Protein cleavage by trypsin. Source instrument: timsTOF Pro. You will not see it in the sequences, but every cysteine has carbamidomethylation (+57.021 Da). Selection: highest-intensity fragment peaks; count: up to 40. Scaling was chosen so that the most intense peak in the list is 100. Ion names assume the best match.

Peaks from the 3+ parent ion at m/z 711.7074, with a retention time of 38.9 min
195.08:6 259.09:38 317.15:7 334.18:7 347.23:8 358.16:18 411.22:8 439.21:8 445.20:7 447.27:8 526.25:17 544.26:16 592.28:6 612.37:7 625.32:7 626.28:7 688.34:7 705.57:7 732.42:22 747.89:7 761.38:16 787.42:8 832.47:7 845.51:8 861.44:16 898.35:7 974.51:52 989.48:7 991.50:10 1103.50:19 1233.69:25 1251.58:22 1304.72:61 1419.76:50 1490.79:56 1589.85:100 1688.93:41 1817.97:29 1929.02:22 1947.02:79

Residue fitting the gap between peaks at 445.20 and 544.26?
Peak-to-peak difference 99.06; matches valine (V), residue mass 99.07.

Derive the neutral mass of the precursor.
2132.100 Da, from (m/z − 1.00728) × 3.

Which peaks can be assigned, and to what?
y3 (347.23); y7 (732.42); y8 (845.51); y11 (1233.69); y12 (1304.72); y13 (1419.76); y14 (1490.79); y15 (1589.85); y16 (1688.93); y17 (1817.97); y18 (1947.02); b4 (445.20); b5 (544.26); y18-18 (1929.02); b5-18 (526.25); b6-18 (625.32); internal VEE (358.16)

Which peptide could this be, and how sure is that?
#1 SVEEVVAN[Deamidated]AKEMLGNTLVTK (98%)

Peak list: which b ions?
b4 and b5.

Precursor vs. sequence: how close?
The calculated value is m/z 711.7084, and the resulting error is -1.5 ppm.